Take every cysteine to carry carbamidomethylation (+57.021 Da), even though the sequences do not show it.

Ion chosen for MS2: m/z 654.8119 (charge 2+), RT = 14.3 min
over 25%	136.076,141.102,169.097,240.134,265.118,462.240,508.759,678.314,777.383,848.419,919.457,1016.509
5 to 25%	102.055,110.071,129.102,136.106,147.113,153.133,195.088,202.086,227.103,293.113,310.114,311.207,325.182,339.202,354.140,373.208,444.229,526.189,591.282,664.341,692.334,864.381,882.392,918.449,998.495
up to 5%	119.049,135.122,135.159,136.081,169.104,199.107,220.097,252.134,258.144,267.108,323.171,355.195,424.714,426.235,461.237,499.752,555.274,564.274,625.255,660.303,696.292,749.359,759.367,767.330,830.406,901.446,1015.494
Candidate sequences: {"YEPAAVSEHGDK(+6)": 0.99}
Chemical formula: C50[13C]6H83N15O21; Mass error: +0.2 ppm; Matched intensity: 85%; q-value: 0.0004; Organism: Mus musculus; Measured neutral mass: 1307.609 Da; Order taken from the database: Y1-E2, G10-D11
Annotation:
153.133 → y1
325.182 → y3
462.240 → y4
591.282 → y5
678.314 → y6
777.383 → y7
848.419 → y8
424.714 → y8++
919.457 → y9
1016.509 → y10
508.759 → y10++
293.113 → b2
135.122 → y1-H2O
136.106 → y1-NH3
444.229 → y4-H2O
660.303 → y6-H2O
759.367 → y7-H2O
830.406 → y8-H2O
901.446 → y9-H2O
998.495 → y10-H2O
499.752 → y10-H2O++
564.274 → y11-H2O++
265.118 → a2
141.102 → int PA-CO
169.097 → int PA
195.088 → int HG
199.107 → int EP-CO
227.103 → int EP
240.134 → int PAA
258.144 → int AVS
267.108 → int EH
310.114 → int HGD
339.202 → int PAAV
354.140 → int SEH
426.235 → int PAAVS
555.274 → int PAAVSE
102.055 → imm. E
110.071 → imm. H
136.076 → imm. Y

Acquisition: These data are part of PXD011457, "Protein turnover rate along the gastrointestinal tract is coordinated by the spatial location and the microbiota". Origin (species): Mus musculus. Sample conditions: treatment: germ-free. The proteins were cleaved with trypsin. Which fragmentation method? HCD.